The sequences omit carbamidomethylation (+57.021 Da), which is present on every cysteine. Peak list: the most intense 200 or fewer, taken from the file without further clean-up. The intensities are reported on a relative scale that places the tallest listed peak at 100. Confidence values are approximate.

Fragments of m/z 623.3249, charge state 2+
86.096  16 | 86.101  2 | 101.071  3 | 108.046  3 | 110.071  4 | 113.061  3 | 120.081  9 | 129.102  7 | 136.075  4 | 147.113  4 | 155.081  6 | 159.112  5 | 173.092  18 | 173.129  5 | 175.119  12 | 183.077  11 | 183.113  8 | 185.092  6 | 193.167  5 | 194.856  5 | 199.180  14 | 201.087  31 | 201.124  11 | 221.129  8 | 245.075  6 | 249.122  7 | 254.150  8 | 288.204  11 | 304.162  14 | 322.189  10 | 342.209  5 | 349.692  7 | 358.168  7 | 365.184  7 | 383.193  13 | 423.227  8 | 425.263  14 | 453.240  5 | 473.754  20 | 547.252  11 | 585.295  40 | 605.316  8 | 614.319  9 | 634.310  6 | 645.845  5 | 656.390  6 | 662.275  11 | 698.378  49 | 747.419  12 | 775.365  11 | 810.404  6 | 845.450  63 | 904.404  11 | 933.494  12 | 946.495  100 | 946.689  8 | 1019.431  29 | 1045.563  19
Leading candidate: EAVTFLCHIR [firm]
Modified residues: only the fixed ones
Monoisotopic mass: 1244.6336 Da
Error: +1.3 ppm
Bonds covered: 8 of 9
Protein match: dihydrolipoyllysine-residue succinyltransferase (TGME49_219550, A0A125YJF1)
Position in protein: 448-457
Precursor neutral mass: 1244.635 Da
Identified fragments:
y7	946.495
y6	845.450
y5	698.378
y4	585.295
b2	201.087
y7++	473.754
y8	1045.563
a2	173.092
L/I immonium	86.096
y3	425.263
b4-H2O	383.193
y1	175.119
b2-H2O	183.077
y2	288.204
int VT	201.124
p-H2O++	614.319
F immonium	120.081
int TF-CO	221.129
int VT-H2O	183.113
y6++	423.227
int TF	249.122
y5++	349.692
int VT-CO	173.129
H immonium	110.071

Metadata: Organism(s): Toxoplasma gondii ME49. Bead-bound proteins boiled in reducing buffer, partly separated on 12% Bis-Tris gel, Coomassie-stained, excised, reduced, alkylated, trypsin-digested in gel; 2 h C18 nanoLC on Orbitrap Eclipse, data-dependent HCD MS2. Sample conditions: strain: ME49; extract: in-gel tryptic digest. Proteins were proteolysed with trypsin. Run on Orbitrap Eclipse.